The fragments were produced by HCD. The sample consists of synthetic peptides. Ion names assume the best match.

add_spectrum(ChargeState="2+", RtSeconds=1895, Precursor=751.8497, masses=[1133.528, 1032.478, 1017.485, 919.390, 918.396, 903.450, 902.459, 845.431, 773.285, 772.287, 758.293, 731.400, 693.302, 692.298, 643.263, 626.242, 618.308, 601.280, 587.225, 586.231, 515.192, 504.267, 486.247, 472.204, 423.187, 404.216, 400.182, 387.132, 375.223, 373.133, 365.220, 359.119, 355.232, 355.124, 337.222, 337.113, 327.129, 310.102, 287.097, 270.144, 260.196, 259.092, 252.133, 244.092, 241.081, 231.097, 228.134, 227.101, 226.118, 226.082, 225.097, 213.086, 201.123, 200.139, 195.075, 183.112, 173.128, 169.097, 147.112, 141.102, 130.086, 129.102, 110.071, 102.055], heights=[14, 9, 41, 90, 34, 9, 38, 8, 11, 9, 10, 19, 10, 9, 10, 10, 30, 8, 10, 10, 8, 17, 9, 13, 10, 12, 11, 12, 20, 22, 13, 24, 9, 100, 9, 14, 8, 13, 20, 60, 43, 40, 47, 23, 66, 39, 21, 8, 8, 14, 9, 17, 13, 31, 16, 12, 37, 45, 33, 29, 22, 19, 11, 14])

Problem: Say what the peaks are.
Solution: 355.124 (b3-H2O), 241.081 (b2-H2O), 260.196 (y2), 1017.485 (y9), 259.092 (b2), 231.097 (a2), 902.459 (y8), 147.112 (y1), 200.139 (int. NL-CO), 618.308 (y5), 359.119 (int. NED), 244.092 (int. EN), 130.086 (y1-NH3), 373.133 (b3), 228.134 (int. NL), 375.223 (y3), 287.097 (int. DGN), 129.102 (y1-H2O), 731.400 (y6), 504.267 (y4), 102.055 (a1), 226.082 (int. EN-H2O), 472.204 (int. ENLD), 400.182 (int. NLDG), 486.247 (y4-H2O), 601.280 (y5-NH3), 845.431 (y7)

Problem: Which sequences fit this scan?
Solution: EENLDGNLNEDIK, probability 0.99

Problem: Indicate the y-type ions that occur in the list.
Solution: y1, y2, y3, y4, y5, y6, y7, y8 and y9.

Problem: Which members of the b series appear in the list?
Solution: b2 and b3.

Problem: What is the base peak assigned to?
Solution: What appears at m/z 355.124 is b3-H2O, namely the first 3 residues (EEN), charge 1+ after loss of water.